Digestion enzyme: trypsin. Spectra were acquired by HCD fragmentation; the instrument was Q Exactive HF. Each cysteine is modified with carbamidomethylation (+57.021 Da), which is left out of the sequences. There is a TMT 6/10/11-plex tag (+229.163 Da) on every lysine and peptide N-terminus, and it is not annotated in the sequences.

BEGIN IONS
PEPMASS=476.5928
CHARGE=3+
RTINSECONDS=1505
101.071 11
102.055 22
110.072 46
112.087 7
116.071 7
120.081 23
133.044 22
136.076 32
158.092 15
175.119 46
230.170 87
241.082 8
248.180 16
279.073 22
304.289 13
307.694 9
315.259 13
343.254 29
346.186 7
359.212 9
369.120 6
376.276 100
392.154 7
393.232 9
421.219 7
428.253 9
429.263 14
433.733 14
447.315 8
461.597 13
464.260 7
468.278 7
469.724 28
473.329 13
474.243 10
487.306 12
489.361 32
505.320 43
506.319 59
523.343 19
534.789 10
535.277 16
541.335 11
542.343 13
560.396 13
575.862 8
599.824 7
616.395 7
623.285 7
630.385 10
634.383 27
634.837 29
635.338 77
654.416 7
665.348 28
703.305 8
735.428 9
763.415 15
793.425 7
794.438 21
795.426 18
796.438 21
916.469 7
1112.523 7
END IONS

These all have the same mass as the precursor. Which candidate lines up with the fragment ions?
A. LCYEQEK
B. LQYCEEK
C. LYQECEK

C, that is, LYQECEK. The b and y ions that match come to 3 for A, 4 for B and 7 for C.

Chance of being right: 99%
Peak identities: 376.276 (y1); 505.320 (y2); 665.348 (y3); 343.254 (b1); 506.319 (b2); 634.383 (b3); 763.415 (b4); 487.306 (y2-H2O); 315.259 (a1); 735.428 (a4); 101.071 (Q immonium); 102.055 (E immonium); 133.044 (C(cam) immonium); 136.076 (Y immonium); 230.170 (tag ion)